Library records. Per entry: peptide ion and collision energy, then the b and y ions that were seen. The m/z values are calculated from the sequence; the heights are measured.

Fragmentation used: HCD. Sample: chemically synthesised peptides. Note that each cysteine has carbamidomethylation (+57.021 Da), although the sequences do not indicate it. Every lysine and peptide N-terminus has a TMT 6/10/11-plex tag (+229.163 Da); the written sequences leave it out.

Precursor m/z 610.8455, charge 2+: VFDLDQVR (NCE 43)
175.119 <949> (y1);
274.187 <140> (y2);
329.239 <480> (b1);
402.246 <999> (y3);
476.307 <170> (b2);
517.273 <70> (y4);
591.334 <889> (b3);
630.357 <440> (y5);
704.418 <140> (b4);
745.384 <50> (y6);
819.445 <390> (b5);
892.452 <100> (y7);
947.504 <60> (b6)

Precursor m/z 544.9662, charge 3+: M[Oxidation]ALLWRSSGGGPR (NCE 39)
175.119 <500> (y1);
272.172 <130> (y2);
329.193 <60> (y3);
377.206 <70> (b1);
386.215 <80> (y4);
387.204 <70> (y8²⁺);
443.236 <300> (y5);
448.243 <170> (b2);
480.244 <110> (y9²⁺);
508.799 <40> (b6²⁺);
530.268 <440> (y6);
536.786 <150> (y10²⁺);
561.327 <200> (b3);
593.328 <190> (y11²⁺);
617.300 <869> (y7);
624.342 <30> (b9²⁺);
628.847 <999> (y12²⁺);
652.853 <40> (b10²⁺);
674.411 <150> (b4);
681.364 <130> (b11²⁺);
729.890 <30> (b12²⁺);
1256.686 <20> (y12)

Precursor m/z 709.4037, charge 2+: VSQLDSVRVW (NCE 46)
205.097 <270> (y1);
304.166 <100> (y2);
329.239 <539> (b1);
416.271 <380> (b2);
544.329 <919> (b3);
557.825 <50> (b8²⁺);
559.335 <80> (y4);
646.367 <749> (y5);
657.413 <240> (b4);
761.394 <70> (y6);
772.440 <999> (b5);
859.472 <380> (b6);
874.478 <40> (y7);
958.541 <100> (b7);
1002.537 <50> (y8);
1089.569 <110> (y9)

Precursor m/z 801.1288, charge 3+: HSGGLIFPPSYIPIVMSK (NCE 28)
341.198 <100> (b5²⁺);
376.276 <100> (y1);
397.740 <130> (b6²⁺);
452.280 <350> (y6²⁺);
463.308 <140> (y2);
471.274 <100> (b7²⁺);
519.800 <120> (b8²⁺);
594.348 <240> (y3);
611.843 <80> (b10²⁺);
681.388 <80> (b5);
682.396 <30> (y10²⁺);
693.417 <260> (y4);
730.923 <400> (y11²⁺);
749.916 <130> (b12²⁺);
794.472 <290> (b6);
798.443 <40> (b13²⁺);
806.501 <40> (y5);
903.553 <999> (y6);
941.541 <809> (b7);
1016.638 <40> (y7);
1363.786 <50> (y10);
1385.741 <40> (b11);
1460.838 <60> (y11);
1498.826 <130> (b12)

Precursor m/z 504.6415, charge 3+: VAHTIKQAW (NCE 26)
205.097 <214> (y1);
269.171 <428> (b3²⁺);
276.134 <143> (y2);
319.695 <999> (b4²⁺);
329.239 <36> (b1);
376.237 <178> (b5²⁺);
400.276 <250> (b2);
404.193 <107> (y3);
488.295 <107> (y6²⁺);
537.335 <464> (b3);
554.866 <892> (b6²⁺);
618.895 <250> (b7²⁺);
638.382 <107> (b4);
654.414 <214> (b8²⁺);
761.451 <642> (y4);
874.535 <214> (y5);
975.582 <107> (y6)

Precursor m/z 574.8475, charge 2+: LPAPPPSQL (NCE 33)
132.102 <20> (y1);
260.160 <30> (y2);
343.254 <120> (b1);
440.307 <30> (b2);
444.245 <30> (y4);
511.344 <999> (b3);
541.298 <120> (y5);
608.397 <90> (b4);
638.351 <160> (y6);
889.534 <70> (b7);
1017.593 <10> (b8)